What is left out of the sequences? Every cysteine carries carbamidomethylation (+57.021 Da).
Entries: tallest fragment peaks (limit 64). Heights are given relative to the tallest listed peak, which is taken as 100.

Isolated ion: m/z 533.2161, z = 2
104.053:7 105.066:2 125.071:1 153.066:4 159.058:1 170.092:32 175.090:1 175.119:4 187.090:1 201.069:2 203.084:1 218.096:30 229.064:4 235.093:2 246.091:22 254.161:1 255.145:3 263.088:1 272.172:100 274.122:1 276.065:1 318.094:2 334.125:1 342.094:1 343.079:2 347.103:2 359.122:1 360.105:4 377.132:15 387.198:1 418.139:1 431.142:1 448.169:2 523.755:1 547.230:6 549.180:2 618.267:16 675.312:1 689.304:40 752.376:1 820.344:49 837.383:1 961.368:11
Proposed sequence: NMMAACDPR
Estimated probability: 99%
PTMs: only the fixed ones; Theoretical neutral mass: 1064.4202 Da; Precursor error: -2.4 ppm; Cleavages seen: 7 of 8; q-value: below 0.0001; Order taken from the database: N1-M2
Fragment matches: 272.172 = y2, 820.344 = y7, 689.304 = y6, 218.096 = a2, 246.091 = b2, 618.267 = y5, 377.132 = b3, 104.053 = imm. M, 547.230 = y4, 229.064 = b2-NH3, 175.119 = y1, 360.105 = b3-NH3, 255.145 = y2-NH3, 448.169 = b4, 235.093 = internal-MM-CO, 347.103 = internal-ACD, 203.084 = internal-MA, 359.122 = b3-H2O, 263.088 = internal-MM, 175.090 = internal-MA-CO, 418.139 = internal-AACD, 274.122 = y4++, 387.198 = y3, 431.142 = b4-NH3, 334.125 = internal-MMA, 254.161 = y2-H2O, 276.065 = internal-CD

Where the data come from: The sample was taken from Homo sapiens. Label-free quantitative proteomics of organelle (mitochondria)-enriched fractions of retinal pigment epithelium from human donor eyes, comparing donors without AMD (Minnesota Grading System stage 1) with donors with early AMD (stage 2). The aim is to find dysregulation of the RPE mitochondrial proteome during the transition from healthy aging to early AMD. Recorded for this sample: material: retinal pigment epithelium, organelle-enriched fraction; clinical group: no AMD (Minnesota Grading System stage 1). Digestion: trypsin. The measurements were made on Orbitrap Fusion Lumos.